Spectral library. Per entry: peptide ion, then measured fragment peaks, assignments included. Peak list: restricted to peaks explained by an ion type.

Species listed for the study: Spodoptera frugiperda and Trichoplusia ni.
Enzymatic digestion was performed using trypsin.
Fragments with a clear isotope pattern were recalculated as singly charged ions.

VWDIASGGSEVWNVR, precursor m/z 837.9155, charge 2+
• mz=159.092, abundance=5, ann=imm. W
• mz=258.163, abundance=16, ann=a2
• mz=286.156, abundance=19, ann=b2
• mz=302.114, abundance=8, ann=int WD
• mz=401.182, abundance=55, ann=b3
• mz=802.434, abundance=5, ann=y6
• mz=1003.500, abundance=37, ann=y9
• mz=1090.535, abundance=100, ann=y10
• mz=1161.566, abundance=92, ann=y11
• mz=1274.651, abundance=8, ann=y12
• mz=1389.677, abundance=51, ann=y13
Estimated probability: 99%

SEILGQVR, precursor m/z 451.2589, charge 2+
• mz=158.092, abundance=1, ann=y1-NH3
• mz=175.119, abundance=8, ann=y1
• mz=186.087, abundance=2, ann=int GQ
• mz=189.087, abundance=35, ann=a2
• mz=199.181, abundance=7, ann=int IL-CO
• mz=217.082, abundance=56, ann=b2
• mz=227.176, abundance=2, ann=int IL
• mz=257.161, abundance=3, ann=y2-NH3
• mz=274.187, abundance=2, ann=y2
• mz=285.153, abundance=1, ann=int GQV
• mz=286.678, abundance=1, ann=y5++
• mz=299.171, abundance=3, ann=int LGQ
• mz=302.171, abundance=1, ann=a3
• mz=312.156, abundance=2, ann=b3-H2O
• mz=330.166, abundance=12, ann=b3
• mz=402.245, abundance=3, ann=y3
• mz=412.255, abundance=1, ann=int ILGQ
• mz=442.241, abundance=5, ann=y4-NH3
• mz=459.268, abundance=79, ann=y4
• mz=555.326, abundance=4, ann=y5-NH3
• mz=572.352, abundance=100, ann=y5
• mz=668.410, abundance=1, ann=y6-NH3
• mz=685.436, abundance=68, ann=y6
• mz=796.467, abundance=3, ann=y7-H2O
• mz=814.476, abundance=1, ann=y7
Estimated probability: 99%

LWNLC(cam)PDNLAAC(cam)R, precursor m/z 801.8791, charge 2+
• mz=133.043, abundance=2, ann=imm. C(cam)
• mz=159.092, abundance=7, ann=imm. W
• mz=175.119, abundance=2, ann=y1
• mz=200.140, abundance=6, ann=int NL-CO
• mz=228.134, abundance=2, ann=int NL
• mz=272.175, abundance=10, ann=a2
• mz=300.170, abundance=23, ann=b2
• mz=301.129, abundance=7, ann=int WN
• mz=406.187, abundance=2, ann=y3
• mz=414.214, abundance=24, ann=b3
• mz=477.224, abundance=3, ann=y4
• mz=527.298, abundance=5, ann=b4
• mz=687.328, abundance=4, ann=b5
• mz=704.348, abundance=15, ann=y6
• mz=899.401, abundance=2, ann=b7
• mz=916.431, abundance=100, ann=y8
• mz=1059.425, abundance=2, ann=y9-NH3
• mz=1076.463, abundance=59, ann=y9
• mz=1189.542, abundance=27, ann=y10
• mz=1303.584, abundance=37, ann=y11
Estimated probability: 99%

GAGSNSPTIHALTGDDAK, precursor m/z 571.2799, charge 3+
• mz=129.066, abundance=27, ann=b2
• mz=129.102, abundance=16, ann=y1-H2O
• mz=130.086, abundance=5, ann=y1-NH3
• mz=145.061, abundance=4, ann=int GS
• mz=147.113, abundance=19, ann=y1
• mz=186.087, abundance=13, ann=b3
• mz=199.106, abundance=3, ann=int PT
• mz=202.083, abundance=10, ann=int SN
• mz=218.150, abundance=35, ann=y2
• mz=273.122, abundance=3, ann=b4
• mz=333.178, abundance=4, ann=y3
• mz=346.137, abundance=4, ann=int GSNS
• mz=505.229, abundance=6, ann=y5
• mz=520.775, abundance=4, ann=y10++
• mz=606.273, abundance=20, ann=y6
• mz=711.354, abundance=6, ann=y14-H2O++
• mz=719.354, abundance=19, ann=y7
• mz=767.366, abundance=3, ann=b9-H2O
• mz=790.393, abundance=39, ann=y8
• mz=927.451, abundance=70, ann=y9
• mz=1022.509, abundance=4, ann=y10-H2O
• mz=1040.552, abundance=5, ann=y10
• mz=1238.636, abundance=100, ann=y12
• mz=1325.666, abundance=36, ann=y13
• mz=1439.721, abundance=35, ann=y14
• mz=1566.761, abundance=19, ann=y16-NH3
• mz=1583.766, abundance=58, ann=y16
Estimated probability: 99%

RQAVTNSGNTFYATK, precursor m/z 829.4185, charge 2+
• mz=120.081, abundance=6, ann=imm. F
• mz=129.102, abundance=5, ann=y1-H2O
• mz=130.086, abundance=3, ann=y1-NH3
• mz=136.076, abundance=7, ann=imm. Y
• mz=147.113, abundance=6, ann=y1
• mz=230.150, abundance=3, ann=y2-H2O
• mz=248.161, abundance=12, ann=y2
• mz=301.187, abundance=1, ann=y3-H2O
• mz=319.199, abundance=8, ann=y3
• mz=455.274, abundance=4, ann=b4
• mz=482.262, abundance=7, ann=y4
• mz=556.324, abundance=3, ann=b5
• mz=588.796, abundance=2, ann=b11++
• mz=670.365, abundance=4, ann=b6
• mz=757.400, abundance=1, ann=b7
• mz=814.415, abundance=6, ann=b8
• mz=928.459, abundance=7, ann=b9
• mz=1001.509, abundance=4, ann=a10
• mz=1011.497, abundance=17, ann=b10-H2O
• mz=1029.510, abundance=28, ann=b10
• mz=1148.584, abundance=6, ann=a11
• mz=1158.567, abundance=5, ann=b11-H2O
• mz=1159.542, abundance=1, ann=b11-NH3
• mz=1176.574, abundance=23, ann=b11
• mz=1322.622, abundance=2, ann=b12-NH3
• mz=1339.647, abundance=9, ann=b12
• mz=1382.687, abundance=13, ann=a13
• mz=1410.686, abundance=13, ann=b13
• mz=1483.725, abundance=2, ann=y14-H2O
• mz=1511.733, abundance=5, ann=b14
• mz=1657.832, abundance=100, ann=parent
Estimated probability: 99%